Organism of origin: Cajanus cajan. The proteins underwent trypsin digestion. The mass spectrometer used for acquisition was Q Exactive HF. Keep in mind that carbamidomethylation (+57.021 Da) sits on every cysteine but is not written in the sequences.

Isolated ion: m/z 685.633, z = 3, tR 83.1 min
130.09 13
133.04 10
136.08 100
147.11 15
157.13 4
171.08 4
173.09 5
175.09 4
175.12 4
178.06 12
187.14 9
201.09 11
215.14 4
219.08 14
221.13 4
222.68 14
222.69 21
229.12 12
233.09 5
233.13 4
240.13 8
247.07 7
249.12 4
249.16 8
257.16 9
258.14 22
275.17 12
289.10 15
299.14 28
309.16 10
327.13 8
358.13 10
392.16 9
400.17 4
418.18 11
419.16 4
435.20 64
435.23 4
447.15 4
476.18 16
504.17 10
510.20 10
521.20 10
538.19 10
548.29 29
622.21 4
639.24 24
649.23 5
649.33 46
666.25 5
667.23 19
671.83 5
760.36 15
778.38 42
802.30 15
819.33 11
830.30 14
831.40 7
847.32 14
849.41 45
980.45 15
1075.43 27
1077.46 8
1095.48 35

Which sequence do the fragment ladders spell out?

The neutral mass calculated from the precursor m/z 685.633 and charge 3+ is 2053.877 Da.

y fragments, read from the C-terminus, starting with one water and one proton (19.018):
y1 147.11: +128.09 = K
y2 275.17: +128.06 = Q
y3 435.20: +160.03 = C(+57.02)
y4 548.29: +113.09 = L/I
y5 649.33: +101.04 = T
y6 778.38: +129.05 = E
y7 849.41: +71.03 = A
y8 980.45: +131.04 = M
y9 1095.48: +115.03 = D
Last y ion to MH+: 959.40 = a gap (residues unknown)

b series | from N-terminus | start H+ (1.007):
b2 327.13: +326.12 = perhaps Y + Y
b(n) 847.32: +520.19 = a gap (residues unknown)
b(n) 1075.43: +228.11 = possibly D + L/I, or E + V, or M + P

Given the precursor mass, the b ion at 847.32 and the y ion at 1095.48 break bonds that are 113.09 apart: L/I

What the steps support is {326.12}{520.19}LDMAETLCQK; they leave the rest open. Mass does not tell L from I, so L stands for either.

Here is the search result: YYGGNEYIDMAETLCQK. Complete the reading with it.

- YY: calculated 326.127, observed 326.12
- GGNEY: calculated 520.192, observed 520.19
Its calculated mass is 2053.876 Da, and the precursor gives 2053.877.

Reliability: 0.99
Annotated peaks: y1-17 130.09 | C(cam) immonium 133.04 | Y immonium 136.08 | y1 147.11 | internal-AE-28 173.09 | internal-TL-28 187.14 | internal-AE 201.09 | internal-TL 215.14 | internal-DM-28 219.08 | internal-ID 229.12 | internal-DM 247.07 | y2-18 257.16 | y2-17 258.14 | y2 275.17 | internal-CQ 289.10 | a2 299.14 | b2 327.13 | internal-GGNE 358.13 | internal-YGGN 392.16 | y3-17 418.18 | y3 435.20 | internal-DMAE 447.15 | b5-17 538.19 | y4 548.29 | y5 649.33 | b6-18 666.25 | b6-17 667.23 | y6-18 760.36 | y6 778.38 | a7 819.33 | b7-17 830.30 | y7-18 831.40 | b7 847.32 | y7 849.41 | y8 980.45 | b9 1075.43 | y9-18 1077.46 | y9 1095.48